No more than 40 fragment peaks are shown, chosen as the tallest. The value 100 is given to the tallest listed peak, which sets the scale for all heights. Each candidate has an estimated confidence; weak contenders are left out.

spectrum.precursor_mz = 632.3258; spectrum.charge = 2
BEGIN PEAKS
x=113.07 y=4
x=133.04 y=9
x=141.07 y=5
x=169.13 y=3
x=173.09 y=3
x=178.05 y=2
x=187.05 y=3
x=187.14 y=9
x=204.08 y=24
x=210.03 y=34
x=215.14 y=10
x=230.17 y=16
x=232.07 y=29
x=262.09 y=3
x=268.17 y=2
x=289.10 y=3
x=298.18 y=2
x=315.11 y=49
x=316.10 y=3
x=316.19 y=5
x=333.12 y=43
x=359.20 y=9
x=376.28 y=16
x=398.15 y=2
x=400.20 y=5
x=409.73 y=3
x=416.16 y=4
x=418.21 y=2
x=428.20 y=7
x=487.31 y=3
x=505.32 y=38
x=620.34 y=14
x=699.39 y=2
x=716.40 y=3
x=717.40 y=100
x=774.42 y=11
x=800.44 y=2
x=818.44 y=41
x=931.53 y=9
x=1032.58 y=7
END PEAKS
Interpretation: C[+57.0215]ATITPDEK[+229.1629] - confident
Mods: carbamidomethylation on C1 and a TMT 6/10/11-plex tag on K9 | Monoisotopic mass: 1262.6379 Da | Matched intensity: 83% | Bond coverage: 7 of 8 | Species: Mus musculus
Fragment assignments:
m/z 133.04: a1
m/z 173.09: int. AT
m/z 187.14: int. TI-CO
m/z 204.08: a2
m/z 215.14: int. TI
m/z 230.17: whole tag
m/z 232.07: b2
m/z 298.18: int. TIT-H2O
m/z 315.11: b3-H2O
m/z 316.19: int. TIT
m/z 333.12: b3
m/z 359.20: y4++
m/z 376.28: y1
m/z 409.73: y5++
m/z 428.20: b4-H2O
m/z 487.31: y2-H2O
m/z 505.32: y2
m/z 620.34: y3
m/z 699.39: y4-H2O
m/z 717.40: y4
m/z 800.44: y5-H2O
m/z 818.44: y5
m/z 931.53: y6
m/z 1032.58: y7

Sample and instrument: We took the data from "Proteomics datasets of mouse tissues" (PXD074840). The sample comes from Mus musculus. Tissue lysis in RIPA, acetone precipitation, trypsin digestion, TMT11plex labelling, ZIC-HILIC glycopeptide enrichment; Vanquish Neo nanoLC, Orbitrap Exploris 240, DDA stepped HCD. Sample conditions: strain: C57BL/6N; sex: male and female mixed in TMT set. Protease: trypsin. Instrument: Orbitrap Exploris 240 (fragmentation by HCD).